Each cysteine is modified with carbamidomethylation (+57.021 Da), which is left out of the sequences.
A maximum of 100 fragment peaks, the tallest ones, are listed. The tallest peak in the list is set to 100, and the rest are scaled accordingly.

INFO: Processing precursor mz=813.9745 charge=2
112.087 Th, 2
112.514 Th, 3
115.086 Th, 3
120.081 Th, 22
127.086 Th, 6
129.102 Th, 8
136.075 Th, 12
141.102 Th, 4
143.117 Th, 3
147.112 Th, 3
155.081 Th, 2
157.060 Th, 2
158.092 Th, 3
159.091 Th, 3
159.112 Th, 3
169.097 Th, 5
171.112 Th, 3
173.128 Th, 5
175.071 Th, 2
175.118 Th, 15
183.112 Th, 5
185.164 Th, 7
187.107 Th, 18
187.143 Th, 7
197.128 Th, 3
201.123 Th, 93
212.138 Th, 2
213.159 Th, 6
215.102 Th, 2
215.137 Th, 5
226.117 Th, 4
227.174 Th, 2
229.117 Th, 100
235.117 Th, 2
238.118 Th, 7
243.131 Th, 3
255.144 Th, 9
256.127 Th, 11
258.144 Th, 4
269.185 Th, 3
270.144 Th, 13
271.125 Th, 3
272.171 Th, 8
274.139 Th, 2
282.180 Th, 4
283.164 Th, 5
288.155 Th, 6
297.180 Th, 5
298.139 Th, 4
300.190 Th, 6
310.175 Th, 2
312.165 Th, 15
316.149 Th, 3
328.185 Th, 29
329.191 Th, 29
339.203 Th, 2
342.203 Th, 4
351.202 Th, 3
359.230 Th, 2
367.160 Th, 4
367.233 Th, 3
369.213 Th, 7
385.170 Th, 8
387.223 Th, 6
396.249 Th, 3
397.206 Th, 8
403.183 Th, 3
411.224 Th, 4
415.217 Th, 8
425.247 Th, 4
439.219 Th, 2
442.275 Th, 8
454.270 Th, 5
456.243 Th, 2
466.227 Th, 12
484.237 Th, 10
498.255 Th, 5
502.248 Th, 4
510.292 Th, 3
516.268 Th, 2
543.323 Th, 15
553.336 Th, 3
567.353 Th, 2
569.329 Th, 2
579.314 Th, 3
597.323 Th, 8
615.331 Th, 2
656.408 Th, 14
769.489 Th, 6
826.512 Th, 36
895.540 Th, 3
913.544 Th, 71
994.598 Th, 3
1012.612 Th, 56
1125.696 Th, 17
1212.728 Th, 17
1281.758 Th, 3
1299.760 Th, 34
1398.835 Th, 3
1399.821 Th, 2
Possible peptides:
#1 DLVSSLVSGLLTIGPR | very strong, 99%
Formula: C72H127N19O23
Mass error: -0.5 ppm
Bonds covered: 14 of 15
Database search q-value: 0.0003
Observed mass: 1625.934 Da
Peak assignments: Imm-R-NH3 = 112.087, int GP-CO = 127.086, int GL-CO = 143.117, int GP = 155.081, int SS-H2O = 157.060, y1-NH3 = 158.092, int VS-CO = 159.112, int VS-H2O = 169.097, int GL = 171.112, int SS = 175.071, y1 = 175.118, int LV-CO = 185.164, int VS = 187.107, int LT-CO = 187.143, int LT-H2O = 197.128, a2 = 201.123, int LV = 213.159, int LT = 215.137, int LL = 227.174, b2 = 229.117, y2-NH3 = 255.144, int VSS-H2O = 256.127, int SGL = 258.144, int SSL-H2O = 270.144, y2 = 272.171, int VSS = 274.139, int SSL = 288.155, a3 = 300.190, b3-H2O = 310.175, y3-NH3 = 312.165, b3 = 328.185, y3 = 329.191, int TIGP = 369.213, a4 = 387.223, b4-H2O = 397.206, b4 = 415.217, y4-NH3 = 425.247, y4 = 442.275, b5-H2O = 484.237, b5 = 502.248, y5 = 543.323, b6-H2O = 597.323, b6 = 615.331, y6 = 656.408, y7 = 769.489, y8 = 826.512, y9-H2O = 895.540, y9 = 913.544, y10-H2O = 994.598, y10 = 1012.612, y11 = 1125.696, y12 = 1212.728, y13-H2O = 1281.758, y13 = 1299.760, y14 = 1398.835

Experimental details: Enzyme used for proteolysis: trypsin. Dissociation method: HCD.